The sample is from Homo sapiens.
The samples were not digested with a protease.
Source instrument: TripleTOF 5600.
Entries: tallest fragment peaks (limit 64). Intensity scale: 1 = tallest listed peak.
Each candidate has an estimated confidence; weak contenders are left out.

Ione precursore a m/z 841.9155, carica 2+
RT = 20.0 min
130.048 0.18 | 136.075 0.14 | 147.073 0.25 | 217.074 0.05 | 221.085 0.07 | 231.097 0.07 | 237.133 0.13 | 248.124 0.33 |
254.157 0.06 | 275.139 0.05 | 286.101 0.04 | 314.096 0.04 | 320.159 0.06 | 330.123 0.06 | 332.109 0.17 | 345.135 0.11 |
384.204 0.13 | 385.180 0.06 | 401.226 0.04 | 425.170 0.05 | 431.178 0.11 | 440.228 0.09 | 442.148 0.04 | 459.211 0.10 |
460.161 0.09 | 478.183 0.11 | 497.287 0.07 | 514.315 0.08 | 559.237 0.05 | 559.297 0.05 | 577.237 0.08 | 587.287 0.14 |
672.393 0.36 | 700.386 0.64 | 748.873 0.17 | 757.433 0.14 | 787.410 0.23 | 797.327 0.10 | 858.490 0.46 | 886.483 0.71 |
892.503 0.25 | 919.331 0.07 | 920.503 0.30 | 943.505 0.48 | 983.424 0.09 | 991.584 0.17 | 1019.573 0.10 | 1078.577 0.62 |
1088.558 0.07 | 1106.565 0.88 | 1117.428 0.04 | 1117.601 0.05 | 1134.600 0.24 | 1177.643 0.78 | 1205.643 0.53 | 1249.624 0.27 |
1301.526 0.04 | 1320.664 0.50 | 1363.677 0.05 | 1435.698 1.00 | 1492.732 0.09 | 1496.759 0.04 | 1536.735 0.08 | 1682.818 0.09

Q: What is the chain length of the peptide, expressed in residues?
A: 15 residues.

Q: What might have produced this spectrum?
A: GEPRFISVGYVDDTQ
Est. probability: 99%

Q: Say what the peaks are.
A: {"130.048": "y1-NH3", "136.075": "imm. Y", "147.073": "y1", "231.097": "y2-NH3", "248.124": "y2", "254.157": "PR internal", "314.096": "DDT-H2O internal", "320.159": "VGY internal", "332.109": "DDT internal", "345.135": "y3-H2O", "401.226": "PRF internal", "431.178": "VDDT internal", "440.228": "b4", "460.161": "y4-H2O", "478.183": "y4", "514.315": "PRFI internal", "559.237": "y5-H2O", "559.297": "a5", "577.237": "y5", "587.287": "b5", "672.393": "a6", "700.386": "b6", "748.873": "y13++", "787.410": "b7", "797.327": "y7", "858.490": "a8", "886.483": "b8", "943.505": "b9", "983.424": "y9", "1078.577": "a10", "1088.558": "b10-H2O", "1106.565": "b10", "1177.643": "a11", "1205.643": "b11", "1320.664": "b12", "1435.698": "b13", "1496.759": "y13", "1536.735": "b14", "1682.818": "parent"}

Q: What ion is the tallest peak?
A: The identity of the m/z 1435.698 peak is b13: the first 13 residues (GEPRFISVGYVDD), charge 1+.